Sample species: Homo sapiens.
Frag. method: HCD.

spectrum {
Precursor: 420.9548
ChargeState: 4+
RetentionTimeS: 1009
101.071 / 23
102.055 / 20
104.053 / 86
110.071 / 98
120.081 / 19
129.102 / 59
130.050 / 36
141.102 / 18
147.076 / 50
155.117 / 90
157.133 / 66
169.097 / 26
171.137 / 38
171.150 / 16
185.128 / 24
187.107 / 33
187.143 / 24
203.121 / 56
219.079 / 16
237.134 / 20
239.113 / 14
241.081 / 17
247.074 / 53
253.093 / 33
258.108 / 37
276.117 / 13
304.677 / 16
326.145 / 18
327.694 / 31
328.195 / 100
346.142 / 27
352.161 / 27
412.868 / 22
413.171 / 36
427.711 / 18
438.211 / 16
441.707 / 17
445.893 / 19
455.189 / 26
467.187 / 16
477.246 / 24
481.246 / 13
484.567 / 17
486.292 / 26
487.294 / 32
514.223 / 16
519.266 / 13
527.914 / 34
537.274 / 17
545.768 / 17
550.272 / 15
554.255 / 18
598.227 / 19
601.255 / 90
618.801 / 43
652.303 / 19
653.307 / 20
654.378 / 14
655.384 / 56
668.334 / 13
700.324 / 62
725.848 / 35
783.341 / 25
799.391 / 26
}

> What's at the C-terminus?
Q, glutamine.

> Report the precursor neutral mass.
Result 1679.790 Da; calc: (m/z − 1.00728) × 4.

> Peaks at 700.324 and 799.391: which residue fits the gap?
That is a gap of 99.067, so it matches valine (V) (residue mass 99.068).

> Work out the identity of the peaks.
imm. H 110.07
y5 601.26
imm. M 104.05
y6 700.32
a2 203.12
int. MD 247.07
y1 147.08
y11^2 618.80
y2-H2O 258.11
y1-NH3 130.05
y13^2 725.85
y14^3 527.91
int. HD 253.09
int. VS 187.11
b3 346.14
int. DVH 352.16
int. STHE 455.19
int. VS-H2O 169.10
y7 799.39
imm. Q 101.07
y11^3 412.87
int. VH 237.13
imm. E 102.06
y12^3 445.89
int. STH 326.15
b8^2 441.71
int. MD-CO 219.08
int. HDGK 438.21
int. DVHD 467.19
y4 514.22
y10^2 550.27
int. TH 239.11
y2 276.12
y12^2 668.33

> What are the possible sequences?
VMDVHDGKVVSTHEQ
Probability: 99%
Could also be: none

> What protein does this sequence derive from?
Keratin, type I cytoskeletal 14 (KRT14, P02533), residues 452 to 466.

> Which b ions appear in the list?
b3 and b8.

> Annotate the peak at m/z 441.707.
Identity of m/z 441.707: b8^2 - the first 8 residues (VMDVHDGK), charge 2+.